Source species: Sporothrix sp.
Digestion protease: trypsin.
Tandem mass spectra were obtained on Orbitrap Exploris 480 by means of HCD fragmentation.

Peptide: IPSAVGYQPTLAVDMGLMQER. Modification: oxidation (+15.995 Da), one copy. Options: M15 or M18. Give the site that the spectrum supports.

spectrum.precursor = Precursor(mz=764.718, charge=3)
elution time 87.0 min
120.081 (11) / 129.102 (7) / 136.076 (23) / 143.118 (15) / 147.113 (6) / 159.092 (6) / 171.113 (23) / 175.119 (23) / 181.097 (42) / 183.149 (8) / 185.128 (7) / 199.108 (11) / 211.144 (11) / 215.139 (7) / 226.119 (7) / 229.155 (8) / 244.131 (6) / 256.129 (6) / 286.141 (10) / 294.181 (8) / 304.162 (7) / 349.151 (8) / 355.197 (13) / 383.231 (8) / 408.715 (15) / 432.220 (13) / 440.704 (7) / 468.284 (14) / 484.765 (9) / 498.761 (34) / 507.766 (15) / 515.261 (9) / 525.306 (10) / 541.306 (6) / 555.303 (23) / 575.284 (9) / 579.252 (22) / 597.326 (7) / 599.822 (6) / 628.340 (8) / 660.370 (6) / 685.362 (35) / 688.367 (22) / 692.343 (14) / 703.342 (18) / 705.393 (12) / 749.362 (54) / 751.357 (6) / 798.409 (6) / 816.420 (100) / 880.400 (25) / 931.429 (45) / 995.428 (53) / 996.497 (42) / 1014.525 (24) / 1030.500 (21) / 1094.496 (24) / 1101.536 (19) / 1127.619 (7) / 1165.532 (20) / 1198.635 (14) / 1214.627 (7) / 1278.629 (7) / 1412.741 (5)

M18 is the modified position, so the peptide reads IPSAVGYQPTLAVDMGLM[+15.9949]QER. The signal assigned to y(4) at 579.252, y(5) at 692.343 and y(6) at 749.362 is compatible with M18 and not with M15.

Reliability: confident, 98%
Fragment ions:
- immonium Y, 136.076
- internal AV-CO, 143.118
- internal AV, 171.113
- y(1), 175.119
- internal PT-H2O, 181.097
- a(2), 183.149
- internal LA, 185.128
- internal PT, 199.108
- b(2), 211.144
- internal TL, 215.139
- internal QP, 226.119
- internal PSA, 256.129
- internal AVD, 286.141
- y(2), 304.162
- internal GYQ, 349.151
- internal PSAV, 355.197
- internal PTLA, 383.231
- y(3), 432.220
- y(7)²⁺, 440.704
- b(5), 468.284
- y(4)-CH4SO, 515.261
- b(6), 525.306
- internal PSAVGY, 575.284
- y(4), 579.252
- internal PTLAVD, 597.326
- y(5)-CH4SO, 628.340
- a(7), 660.370
- y(6)-CH4SO, 685.362
- b(7), 688.367
- y(5), 692.343
- y(6), 749.362
- b(8)-H2O, 798.409
- b(8), 816.420
- y(7), 880.400
- y(8)-CH4SO, 931.429
- y(8), 995.428
- b(10), 1014.525
- y(9)-CH4SO, 1030.500
- y(9), 1094.496
- y(10)-CH4SO, 1101.536
- b(11), 1127.619
- y(10), 1165.532
- b(12), 1198.635
- y(11)-CH4SO, 1214.627
- y(11), 1278.629
- b(14), 1412.741